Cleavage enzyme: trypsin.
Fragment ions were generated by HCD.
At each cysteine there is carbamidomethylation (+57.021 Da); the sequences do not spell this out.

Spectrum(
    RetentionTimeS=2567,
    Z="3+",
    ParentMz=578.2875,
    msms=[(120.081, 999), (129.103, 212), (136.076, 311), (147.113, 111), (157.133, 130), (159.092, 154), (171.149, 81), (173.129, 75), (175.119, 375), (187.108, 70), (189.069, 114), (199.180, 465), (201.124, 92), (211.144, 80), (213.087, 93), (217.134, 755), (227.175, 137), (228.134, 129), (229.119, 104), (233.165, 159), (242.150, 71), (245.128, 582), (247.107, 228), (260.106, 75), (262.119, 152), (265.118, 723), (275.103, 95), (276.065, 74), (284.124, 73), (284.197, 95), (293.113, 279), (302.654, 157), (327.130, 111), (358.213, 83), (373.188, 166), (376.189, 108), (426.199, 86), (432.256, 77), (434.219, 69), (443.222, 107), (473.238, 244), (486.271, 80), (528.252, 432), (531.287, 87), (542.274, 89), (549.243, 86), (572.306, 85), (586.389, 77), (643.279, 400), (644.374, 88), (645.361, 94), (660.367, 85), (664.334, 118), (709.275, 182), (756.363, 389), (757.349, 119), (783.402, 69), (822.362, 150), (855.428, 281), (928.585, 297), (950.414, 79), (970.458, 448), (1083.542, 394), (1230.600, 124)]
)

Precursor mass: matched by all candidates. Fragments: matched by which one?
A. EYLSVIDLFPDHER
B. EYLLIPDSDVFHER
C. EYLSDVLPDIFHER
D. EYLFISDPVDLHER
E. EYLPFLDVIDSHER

EYLPFLDVIDSHER (E). Series b and y, matched ions: 3 for A, 3 for B, 3 for C, 3 for D and 11 for E.

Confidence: firm, 99%
Fragment matches:
imm(F): 120.081
imm(Y): 136.076
y1: 175.119
internal LD-CO: 201.124
internal LP: 211.144
internal PF-CO: 217.134
internal LD: 229.119
internal PF: 245.128
a2: 265.118
b2-H2O: 275.103
b2: 293.113
internal LPF: 358.213
internal FLD: 376.189
y11^3: 443.222
internal PFLD: 473.238
y4: 528.252
y9^2: 542.274
internal PFLDV: 572.306
y5: 643.279
y11^2: 664.334
y6: 756.363
y7: 855.428
y8: 970.458
y9: 1083.542
y10: 1230.600